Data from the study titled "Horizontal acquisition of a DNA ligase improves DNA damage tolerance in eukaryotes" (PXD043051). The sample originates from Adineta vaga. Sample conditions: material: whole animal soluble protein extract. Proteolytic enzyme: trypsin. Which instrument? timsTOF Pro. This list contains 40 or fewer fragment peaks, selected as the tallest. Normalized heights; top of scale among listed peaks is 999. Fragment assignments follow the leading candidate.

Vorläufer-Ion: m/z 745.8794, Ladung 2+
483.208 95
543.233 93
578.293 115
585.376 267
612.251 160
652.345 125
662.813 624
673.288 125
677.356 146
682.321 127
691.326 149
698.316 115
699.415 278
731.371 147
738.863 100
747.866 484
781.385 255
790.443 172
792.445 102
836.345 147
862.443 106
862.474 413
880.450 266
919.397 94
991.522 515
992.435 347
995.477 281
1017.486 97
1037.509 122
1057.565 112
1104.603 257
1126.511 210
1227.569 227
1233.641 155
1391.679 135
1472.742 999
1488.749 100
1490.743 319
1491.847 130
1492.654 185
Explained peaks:
585.376  y(5)+
699.415  y(6)+ +N
862.474  y(7)+ +Y
991.522  y(8)+ +E
1104.603  y(9)+ +I
1233.641  y(10)+ +E
483.208  b(4)-NH3+
612.251  b(5)-NH3+
1490.743  parent+
Putative peptide: QEEIEYNPSLIR, firm
Formula: C65H103N17O23 | Monoisotopic mass: 1489.7413 Da | Mass error: +2.0 ppm | Explained intensity: 28% | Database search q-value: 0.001 | Precursor neutral mass: 1489.744 Da | Order not fixed by the main ion series: Q1-E2, P8-R12